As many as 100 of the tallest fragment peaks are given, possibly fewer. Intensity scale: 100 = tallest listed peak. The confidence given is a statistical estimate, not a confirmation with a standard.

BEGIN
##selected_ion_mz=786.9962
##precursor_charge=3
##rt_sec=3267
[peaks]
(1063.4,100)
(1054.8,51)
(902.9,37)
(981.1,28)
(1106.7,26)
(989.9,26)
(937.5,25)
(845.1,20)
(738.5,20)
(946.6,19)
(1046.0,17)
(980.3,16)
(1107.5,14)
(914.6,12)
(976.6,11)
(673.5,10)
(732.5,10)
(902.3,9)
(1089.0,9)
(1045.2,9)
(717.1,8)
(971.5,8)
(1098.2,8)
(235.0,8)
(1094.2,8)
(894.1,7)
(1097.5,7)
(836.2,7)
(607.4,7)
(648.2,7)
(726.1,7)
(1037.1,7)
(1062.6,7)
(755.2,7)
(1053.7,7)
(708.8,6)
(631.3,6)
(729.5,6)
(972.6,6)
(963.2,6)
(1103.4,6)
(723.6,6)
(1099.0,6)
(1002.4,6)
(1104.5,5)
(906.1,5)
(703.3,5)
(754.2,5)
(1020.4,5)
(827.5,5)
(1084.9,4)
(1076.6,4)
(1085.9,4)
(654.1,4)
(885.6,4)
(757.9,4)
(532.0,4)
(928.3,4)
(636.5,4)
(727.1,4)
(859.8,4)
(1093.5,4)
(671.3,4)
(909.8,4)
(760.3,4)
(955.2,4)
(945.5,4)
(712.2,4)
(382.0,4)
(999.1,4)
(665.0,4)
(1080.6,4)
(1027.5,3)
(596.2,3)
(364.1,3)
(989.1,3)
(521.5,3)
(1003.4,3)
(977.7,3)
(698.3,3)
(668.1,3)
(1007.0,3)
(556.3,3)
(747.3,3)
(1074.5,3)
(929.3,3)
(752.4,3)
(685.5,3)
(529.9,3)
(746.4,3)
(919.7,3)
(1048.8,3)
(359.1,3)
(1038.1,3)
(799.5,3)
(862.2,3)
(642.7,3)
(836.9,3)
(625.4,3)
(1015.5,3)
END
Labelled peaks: 556.3 y5+; 671.3 y6+ +D; 914.6 y16++; 760.3 b6+; 1002.4 b8+ +KN; 1103.4 b9+ +T; 673.5 b11++ +KN; 717.1 b12++ +S; 845.1 b14++ +QQ; 902.3 b15++ +D; 989.9 b17++ +SS; 1063.4 b18++ +F; 1106.7 b19++ +S; 1054.8 b18-NH3++; 1003.4 b8+ M+1
Sequence: [+42.0106]-MDNENNKNTKNSQQDSSFSE (0.99)
PTMs: acetylation on the N-terminus; Molecular formula: C92H143N29O42S; Monoisotopic mass: 2357.9666 Da; Precursor mass error: +0.1 ppm; Backbone bonds with an ion: 11 of 19; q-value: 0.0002; Protein match: Glycylpeptide N-tetradecanoyltransferase (nmt1, O43010); Measured neutral mass: 2357.967 Da

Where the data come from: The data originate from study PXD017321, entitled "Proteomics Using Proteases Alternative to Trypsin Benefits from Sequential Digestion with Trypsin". Taxon: Schizosaccharomyces pombe OY26. Sample details: strain: oy26; material: whole cell lysate; extract: in-gel digest with GluC. Digestion: Glu-C. The measurements used LTQ Orbitrap Elite as the mass spectrometer and CID for fragmentation. Expect fragment mass errors of up to 0.5 m/z.